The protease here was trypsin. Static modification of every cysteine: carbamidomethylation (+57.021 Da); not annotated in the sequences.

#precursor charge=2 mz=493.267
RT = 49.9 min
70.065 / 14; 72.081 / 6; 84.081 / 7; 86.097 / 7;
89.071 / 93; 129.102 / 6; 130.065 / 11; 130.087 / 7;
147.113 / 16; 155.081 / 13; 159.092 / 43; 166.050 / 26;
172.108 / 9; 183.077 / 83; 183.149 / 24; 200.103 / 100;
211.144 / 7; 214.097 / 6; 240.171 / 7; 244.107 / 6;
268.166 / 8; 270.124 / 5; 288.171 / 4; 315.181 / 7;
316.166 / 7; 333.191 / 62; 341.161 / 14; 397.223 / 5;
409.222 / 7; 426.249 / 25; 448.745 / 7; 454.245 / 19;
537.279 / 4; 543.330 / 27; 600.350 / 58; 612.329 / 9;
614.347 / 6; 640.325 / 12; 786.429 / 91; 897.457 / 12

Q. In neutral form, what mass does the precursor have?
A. 984.519 Da, calculated as (m/z − 1.00728) × 2.

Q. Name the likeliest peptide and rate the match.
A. AQWGPIWK
Estimated confidence: 0.99

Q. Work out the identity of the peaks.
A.
b2	200.103
y6	786.429
b2-NH3	183.077
y2	333.191
y5	600.350
Imm-W	159.092
y4	543.330
internal PI-CO	183.149
internal WGPI	454.245
y1	147.113
internal WGP	341.161
Imm-P	70.065
internal GP	155.081
y7-NH3	897.457
a2	172.108
internal GPI	268.166
y2-H2O	315.181
internal PI	211.144
y1-NH3	130.087
Imm-L/I	86.097
Imm-K-NH3	84.081
y2-NH3	316.166
internal WG	244.107
y1-H2O	129.102
internal PIW	397.223

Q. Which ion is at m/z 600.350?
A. m/z 600.350 represents y5, namely the last 5 residues (GPIWK), charge 1+.

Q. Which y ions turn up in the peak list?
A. y1, y2, y4, y5 and y6.